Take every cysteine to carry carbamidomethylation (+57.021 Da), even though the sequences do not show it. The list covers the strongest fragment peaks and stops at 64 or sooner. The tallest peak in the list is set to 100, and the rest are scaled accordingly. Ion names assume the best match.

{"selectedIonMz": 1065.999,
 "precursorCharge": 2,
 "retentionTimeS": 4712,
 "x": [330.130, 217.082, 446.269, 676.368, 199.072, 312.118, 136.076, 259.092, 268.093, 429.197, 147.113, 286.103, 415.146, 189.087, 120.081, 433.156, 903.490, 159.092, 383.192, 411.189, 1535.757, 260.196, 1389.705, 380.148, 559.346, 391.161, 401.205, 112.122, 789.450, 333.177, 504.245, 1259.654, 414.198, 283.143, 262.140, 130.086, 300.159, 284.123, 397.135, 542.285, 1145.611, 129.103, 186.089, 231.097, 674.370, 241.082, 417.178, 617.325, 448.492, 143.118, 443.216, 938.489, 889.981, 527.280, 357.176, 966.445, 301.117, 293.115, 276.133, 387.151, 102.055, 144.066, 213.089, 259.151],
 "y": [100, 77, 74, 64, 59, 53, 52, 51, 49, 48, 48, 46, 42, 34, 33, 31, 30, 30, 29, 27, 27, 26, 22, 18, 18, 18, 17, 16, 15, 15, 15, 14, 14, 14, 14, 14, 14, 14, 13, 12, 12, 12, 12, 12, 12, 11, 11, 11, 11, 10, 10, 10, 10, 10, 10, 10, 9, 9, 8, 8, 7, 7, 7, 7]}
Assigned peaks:
147.113  y(1)+
260.196  y(2)+
446.269  y(3)+
676.368  y(5)+
789.450  y(6)+
903.490  y(7)+
1145.611  y(9)+
1259.654  y(10)+
1535.757  y(12)+
217.082  b(2)+
433.156  b(4)+
129.103  y(1)-H2O+
130.086  y(1)-NH3+
199.072  b(2)-H2O+
286.103  b(3)-H2O+
415.146  b(4)-H2O+
189.087  a(2)+
213.089  internal TE-H2O
231.097  internal TE
293.115  internal EY
357.176  internal NEL
391.161  internal FEN
417.178  internal TEW
102.055  imm E
120.081  imm F
136.076  imm Y
159.092  imm W
Best candidate: DTSEYFENELNITEWLK, probability 99%
Mods: none
Chemical formula: C96H139N21O34
Cleavages seen: 11 of 16
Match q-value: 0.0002
Source protein: Probable ATP-binding protein YbiT (TPE_1944, S6A0Y1)
Observed mass: 2129.983 Da
Order taken from the database: D1-T2, S3-E4, F6-E7, E9-L10, T13-E14

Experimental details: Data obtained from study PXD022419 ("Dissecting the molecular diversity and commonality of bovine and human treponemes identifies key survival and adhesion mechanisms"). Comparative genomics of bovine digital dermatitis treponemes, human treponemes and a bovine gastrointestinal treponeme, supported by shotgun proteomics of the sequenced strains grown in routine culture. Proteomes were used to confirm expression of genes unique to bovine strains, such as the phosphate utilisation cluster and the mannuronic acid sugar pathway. Recorded for this sample: organism: Treponema pedis; material: cell pellet. Digestion of the proteins employed trypsin. Instrument = Q Exactive.